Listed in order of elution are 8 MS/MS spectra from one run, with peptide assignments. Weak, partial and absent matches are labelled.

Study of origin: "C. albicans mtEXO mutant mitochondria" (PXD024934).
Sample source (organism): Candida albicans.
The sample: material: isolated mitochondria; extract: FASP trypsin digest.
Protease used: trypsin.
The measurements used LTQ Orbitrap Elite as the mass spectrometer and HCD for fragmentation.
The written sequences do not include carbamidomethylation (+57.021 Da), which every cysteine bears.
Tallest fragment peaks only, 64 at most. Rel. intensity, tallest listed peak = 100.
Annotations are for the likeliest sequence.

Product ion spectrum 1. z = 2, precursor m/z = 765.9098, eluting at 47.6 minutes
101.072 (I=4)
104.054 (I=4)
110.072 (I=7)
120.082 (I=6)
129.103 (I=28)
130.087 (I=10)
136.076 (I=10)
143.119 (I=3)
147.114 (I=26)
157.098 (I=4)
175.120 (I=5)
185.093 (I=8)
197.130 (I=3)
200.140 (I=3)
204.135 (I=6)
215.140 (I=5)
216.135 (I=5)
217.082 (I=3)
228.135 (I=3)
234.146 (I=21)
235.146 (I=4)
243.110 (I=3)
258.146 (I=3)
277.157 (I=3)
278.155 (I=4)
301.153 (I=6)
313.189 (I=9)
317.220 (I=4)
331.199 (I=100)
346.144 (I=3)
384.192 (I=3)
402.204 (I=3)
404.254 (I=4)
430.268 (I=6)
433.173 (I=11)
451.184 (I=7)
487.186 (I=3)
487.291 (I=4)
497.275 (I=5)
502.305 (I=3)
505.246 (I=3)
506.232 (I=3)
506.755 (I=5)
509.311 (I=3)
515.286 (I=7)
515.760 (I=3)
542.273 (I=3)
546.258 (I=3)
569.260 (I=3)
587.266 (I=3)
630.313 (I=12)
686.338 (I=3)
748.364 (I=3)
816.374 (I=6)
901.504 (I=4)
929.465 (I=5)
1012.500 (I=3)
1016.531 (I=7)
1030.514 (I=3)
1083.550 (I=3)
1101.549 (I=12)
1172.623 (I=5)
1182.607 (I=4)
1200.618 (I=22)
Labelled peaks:
331.199,y3
129.103,y1-H2O
147.114,y1
1200.618,b12
234.146,y2
1101.549,b11
630.313,b6
130.087,y1-NH3
313.189,y3-H2O
185.093,int(PS)
515.286,b5
1016.531,y10
816.374,b8
301.153,b3
430.268,y4
216.135,y2-H2O
929.465,b9
215.140,int(TI)
506.755,b10-H2O(2+)
497.275,b5-H2O
1172.623,a12
157.098,int(PS-CO)
1182.607,b12-H2O
901.504,y9
487.291,a5
542.273,b11-H2O(2+)
1012.500,b10-H2O
217.082,int(DT)
197.130,int(VP)
384.192,b4-H2O
1030.514,b10
515.760,b10(2+)
402.204,b4
Peptide call: KGDTIN[Deamidated]GEITAVPSK
Est. probability: 99%
Chemical formula: C65H111N17O25
Calculated mass: 1529.7937 Da
Precursor mass error: +7.4 ppm
Protein's organism: Candida albicans

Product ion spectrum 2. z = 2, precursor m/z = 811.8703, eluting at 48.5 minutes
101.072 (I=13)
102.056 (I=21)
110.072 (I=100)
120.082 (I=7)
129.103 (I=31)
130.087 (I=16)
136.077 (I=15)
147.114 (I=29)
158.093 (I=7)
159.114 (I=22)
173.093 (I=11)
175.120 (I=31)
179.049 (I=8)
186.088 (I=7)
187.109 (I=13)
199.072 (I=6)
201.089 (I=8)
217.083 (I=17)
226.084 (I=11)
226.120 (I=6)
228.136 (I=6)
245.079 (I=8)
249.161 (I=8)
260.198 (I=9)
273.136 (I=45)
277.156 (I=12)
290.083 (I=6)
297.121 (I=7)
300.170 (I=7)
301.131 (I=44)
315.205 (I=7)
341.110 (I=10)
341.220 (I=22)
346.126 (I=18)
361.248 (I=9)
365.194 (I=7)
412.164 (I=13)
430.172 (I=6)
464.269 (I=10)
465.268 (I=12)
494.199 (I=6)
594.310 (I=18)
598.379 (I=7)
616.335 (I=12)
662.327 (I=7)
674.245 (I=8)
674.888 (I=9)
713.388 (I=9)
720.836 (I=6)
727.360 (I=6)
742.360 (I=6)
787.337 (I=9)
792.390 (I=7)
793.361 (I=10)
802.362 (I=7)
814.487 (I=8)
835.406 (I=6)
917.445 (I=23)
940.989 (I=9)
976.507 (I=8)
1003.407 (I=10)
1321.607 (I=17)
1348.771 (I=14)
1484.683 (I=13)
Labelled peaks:
110.072,immonium H
273.136,a2
301.131,b2
129.103,y1-H2O
147.114,y1
102.056,immonium E
346.126,int(SEE)
1321.607,y11
217.083,int(SE)
130.087,y1-NH3
136.077,immonium Y
1484.683,y12
412.164,b3-H2O
1003.407,b8
787.337,b6
260.198,y2
361.248,y3
674.245,b5
245.079,int(ED)
802.362,p-H2O(2+)
430.172,b3
199.072,int(SE-H2O)
835.406,y7
Peptide call: HYEEDLSEEETIK as its M+1 isotope
Est. probability: 99%
Chemical formula: C69H104N16O29
Calculated mass: 1620.7155 Da
Protein's organism: Candida albicans

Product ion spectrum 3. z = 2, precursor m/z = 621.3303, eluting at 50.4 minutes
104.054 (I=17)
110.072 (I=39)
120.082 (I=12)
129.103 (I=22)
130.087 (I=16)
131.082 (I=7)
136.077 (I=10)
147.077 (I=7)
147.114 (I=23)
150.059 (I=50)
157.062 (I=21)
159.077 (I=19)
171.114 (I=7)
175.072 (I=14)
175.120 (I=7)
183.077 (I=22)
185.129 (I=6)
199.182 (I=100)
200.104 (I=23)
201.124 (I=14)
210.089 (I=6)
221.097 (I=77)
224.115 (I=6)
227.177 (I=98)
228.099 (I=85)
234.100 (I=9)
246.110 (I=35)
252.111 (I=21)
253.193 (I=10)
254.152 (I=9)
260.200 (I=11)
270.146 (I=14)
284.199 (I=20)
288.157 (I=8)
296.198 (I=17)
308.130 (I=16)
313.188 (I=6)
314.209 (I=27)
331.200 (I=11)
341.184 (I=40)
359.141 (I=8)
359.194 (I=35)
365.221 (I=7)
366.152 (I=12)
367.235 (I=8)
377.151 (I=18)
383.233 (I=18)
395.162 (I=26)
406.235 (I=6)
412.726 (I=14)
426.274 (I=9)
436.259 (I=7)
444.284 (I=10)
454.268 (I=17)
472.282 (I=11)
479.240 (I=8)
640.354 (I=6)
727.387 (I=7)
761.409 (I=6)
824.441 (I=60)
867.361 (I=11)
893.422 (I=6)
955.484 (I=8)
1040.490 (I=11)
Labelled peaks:
110.072,immonium H
147.114,y1
129.103,y1-H2O
252.111,b3
130.087,y1-NH3
366.152,b4
260.200,y2
867.361,b9
234.100,b3-H2O
479.240,b5
761.409,y7
224.115,a3
Peptide call: GGHNLSDADILK as its M+2 isotope
Est. probability: 75%

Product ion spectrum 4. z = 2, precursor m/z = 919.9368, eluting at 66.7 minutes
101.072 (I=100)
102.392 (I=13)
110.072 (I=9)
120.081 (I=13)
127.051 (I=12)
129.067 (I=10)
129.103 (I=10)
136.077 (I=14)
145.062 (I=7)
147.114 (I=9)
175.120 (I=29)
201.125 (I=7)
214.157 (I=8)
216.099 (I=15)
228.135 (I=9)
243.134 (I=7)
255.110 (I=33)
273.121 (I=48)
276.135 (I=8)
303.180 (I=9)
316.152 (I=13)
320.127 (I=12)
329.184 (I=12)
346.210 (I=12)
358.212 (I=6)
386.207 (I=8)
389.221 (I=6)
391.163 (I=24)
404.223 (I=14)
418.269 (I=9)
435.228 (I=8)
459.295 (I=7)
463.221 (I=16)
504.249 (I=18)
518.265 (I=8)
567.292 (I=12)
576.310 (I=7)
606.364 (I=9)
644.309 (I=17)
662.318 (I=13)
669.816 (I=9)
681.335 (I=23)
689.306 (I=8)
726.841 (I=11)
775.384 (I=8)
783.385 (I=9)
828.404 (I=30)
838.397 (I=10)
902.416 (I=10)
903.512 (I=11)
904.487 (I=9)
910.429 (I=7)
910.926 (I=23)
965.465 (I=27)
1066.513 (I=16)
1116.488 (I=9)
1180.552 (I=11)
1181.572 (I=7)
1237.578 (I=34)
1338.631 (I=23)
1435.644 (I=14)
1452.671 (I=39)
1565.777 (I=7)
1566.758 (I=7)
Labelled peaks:
273.121,y2-NH3
175.120,y1
910.926,p-NH3(2+)
1435.644,b13
120.081,immonium F
518.265,y4
386.207,y3-NH3
910.429,p-H2O(2+)
Peptide call: DFIGRNSSNIDTDLDR as its M+1 isotope
Est. probability: 40%

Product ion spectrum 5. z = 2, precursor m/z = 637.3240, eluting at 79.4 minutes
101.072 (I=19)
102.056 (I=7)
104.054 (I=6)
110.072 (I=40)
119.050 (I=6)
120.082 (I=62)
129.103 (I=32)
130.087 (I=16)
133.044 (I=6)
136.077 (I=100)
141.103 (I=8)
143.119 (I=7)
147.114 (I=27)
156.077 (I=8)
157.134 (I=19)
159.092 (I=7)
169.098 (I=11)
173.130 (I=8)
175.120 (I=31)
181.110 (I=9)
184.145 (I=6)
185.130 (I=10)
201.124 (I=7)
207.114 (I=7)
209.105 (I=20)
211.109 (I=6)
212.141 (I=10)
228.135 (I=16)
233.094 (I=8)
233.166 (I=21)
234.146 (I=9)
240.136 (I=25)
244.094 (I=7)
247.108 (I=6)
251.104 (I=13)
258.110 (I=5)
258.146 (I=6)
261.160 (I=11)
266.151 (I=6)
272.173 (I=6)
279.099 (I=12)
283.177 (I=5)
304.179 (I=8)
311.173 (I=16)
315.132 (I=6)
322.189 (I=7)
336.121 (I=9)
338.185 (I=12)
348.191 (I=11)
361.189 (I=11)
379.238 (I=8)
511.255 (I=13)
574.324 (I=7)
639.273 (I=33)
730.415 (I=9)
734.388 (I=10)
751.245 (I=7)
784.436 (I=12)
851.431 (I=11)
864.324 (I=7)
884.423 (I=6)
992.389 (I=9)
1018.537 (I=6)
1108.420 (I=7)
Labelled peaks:
136.077,immonium Y
120.082,immonium F
129.103,y1-H2O
147.114,y1
233.166,a2
101.072,immonium Q
130.087,y1-NH3
511.255,y4
261.160,b2
348.191,y3
102.056,immonium E
884.423,y7
104.054,immonium M
Peptide call: LFQEMIYSNK as its M+1 isotope
Est. probability: 75%

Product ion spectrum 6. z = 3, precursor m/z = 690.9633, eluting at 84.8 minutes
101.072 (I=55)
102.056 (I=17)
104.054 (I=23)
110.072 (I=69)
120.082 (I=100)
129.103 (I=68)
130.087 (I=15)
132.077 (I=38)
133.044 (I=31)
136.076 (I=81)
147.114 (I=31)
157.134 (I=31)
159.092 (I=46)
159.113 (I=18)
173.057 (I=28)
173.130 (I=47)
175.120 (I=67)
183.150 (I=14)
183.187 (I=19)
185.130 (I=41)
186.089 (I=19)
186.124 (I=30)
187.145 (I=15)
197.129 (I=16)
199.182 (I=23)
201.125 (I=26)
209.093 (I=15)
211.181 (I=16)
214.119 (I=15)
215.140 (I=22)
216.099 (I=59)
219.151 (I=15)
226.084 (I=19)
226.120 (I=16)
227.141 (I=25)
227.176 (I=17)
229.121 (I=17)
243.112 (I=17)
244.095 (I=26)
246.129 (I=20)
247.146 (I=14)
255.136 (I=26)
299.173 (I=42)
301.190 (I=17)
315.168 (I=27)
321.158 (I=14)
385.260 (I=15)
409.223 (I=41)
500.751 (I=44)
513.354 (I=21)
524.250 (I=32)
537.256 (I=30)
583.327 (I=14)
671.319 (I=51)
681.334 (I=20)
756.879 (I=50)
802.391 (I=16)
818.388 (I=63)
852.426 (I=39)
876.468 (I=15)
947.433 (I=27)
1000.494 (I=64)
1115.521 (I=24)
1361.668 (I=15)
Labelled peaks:
120.082,immonium F
136.076,immonium Y
175.120,y1
818.388,y6
101.072,immonium Q
671.319,y5
409.223,y3
524.250,y4
133.044,immonium C(cam)
947.433,y7
226.084,b2-NH3
102.056,immonium E
243.112,b2
321.158,y2-NH3
Peptide call: NQDDKYACQEFFDAYR as its M+1 isotope
Est. probability: 90%
Chemical formula: C90H124N24O31S
Calculated mass: 2068.8585 Da
Protein's organism: Candida albicans

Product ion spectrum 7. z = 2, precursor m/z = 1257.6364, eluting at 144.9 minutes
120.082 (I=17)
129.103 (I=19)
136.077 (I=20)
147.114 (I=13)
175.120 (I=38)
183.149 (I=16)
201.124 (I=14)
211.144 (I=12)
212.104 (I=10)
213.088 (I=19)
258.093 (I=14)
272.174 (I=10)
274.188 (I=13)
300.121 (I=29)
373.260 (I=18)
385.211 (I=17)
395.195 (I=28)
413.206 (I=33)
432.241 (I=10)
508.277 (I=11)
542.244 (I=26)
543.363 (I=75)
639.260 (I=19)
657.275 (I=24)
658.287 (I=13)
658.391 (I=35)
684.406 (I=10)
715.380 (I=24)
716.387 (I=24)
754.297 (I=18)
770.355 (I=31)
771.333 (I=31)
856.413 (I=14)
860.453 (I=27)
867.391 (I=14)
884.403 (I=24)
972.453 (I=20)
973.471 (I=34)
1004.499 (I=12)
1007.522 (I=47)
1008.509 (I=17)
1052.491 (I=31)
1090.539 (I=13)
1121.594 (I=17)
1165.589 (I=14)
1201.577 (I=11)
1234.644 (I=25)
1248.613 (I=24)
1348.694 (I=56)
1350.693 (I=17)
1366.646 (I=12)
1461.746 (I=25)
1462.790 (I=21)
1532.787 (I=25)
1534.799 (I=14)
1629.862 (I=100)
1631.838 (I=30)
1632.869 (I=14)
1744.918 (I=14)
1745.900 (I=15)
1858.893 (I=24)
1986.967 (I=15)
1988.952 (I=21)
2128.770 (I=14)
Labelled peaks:
1629.862,y15
543.363,y5
1348.694,y12
1007.522,y9
175.120,y1
658.391,y6
413.206,b4
770.355,b7
1052.491,b10
300.121,int(PDS)
395.195,b4-H2O
860.453,y8
542.244,int(PDSLE)
1532.787,y14
1234.644,y11
1248.613,p-NH3(2+)
657.275,int(PDSLED)
884.403,b8
213.088,int(PD)
373.260,y3
120.082,immonium F
385.211,a4
183.149,a2
1165.589,b11
856.413,a8
201.124,int(SL)
274.188,y2
211.144,b2
508.277,b5-H2O
212.104,int(NP)
Peptide call: IPDSLEDNPAINNIFSDDGIVVR as its M+1 isotope
Est. probability: 99%
Chemical formula: C109H173N29O39
Calculated mass: 2512.2445 Da
Protein's organism: Candida albicans

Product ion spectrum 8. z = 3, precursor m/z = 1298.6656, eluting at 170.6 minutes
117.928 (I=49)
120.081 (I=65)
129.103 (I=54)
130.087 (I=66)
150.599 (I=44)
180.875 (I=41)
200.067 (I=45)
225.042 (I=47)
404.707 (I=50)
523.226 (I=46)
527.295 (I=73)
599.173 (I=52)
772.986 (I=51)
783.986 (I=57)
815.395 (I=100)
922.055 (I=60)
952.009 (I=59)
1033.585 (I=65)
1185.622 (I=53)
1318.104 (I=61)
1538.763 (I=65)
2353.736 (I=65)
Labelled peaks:
130.087,y1-NH3
120.081,immonium F
129.103,y1-H2O
Peptide call: VLSQAQEINLLETKLDTLNSQFENNTDGNEKLM[Oxidation]K
Est. probability: 30%
Close rivals: VLSNPVASPNDYLPAELQQQHVNLLEDFEIDVGTK as its M+1 isotope 5%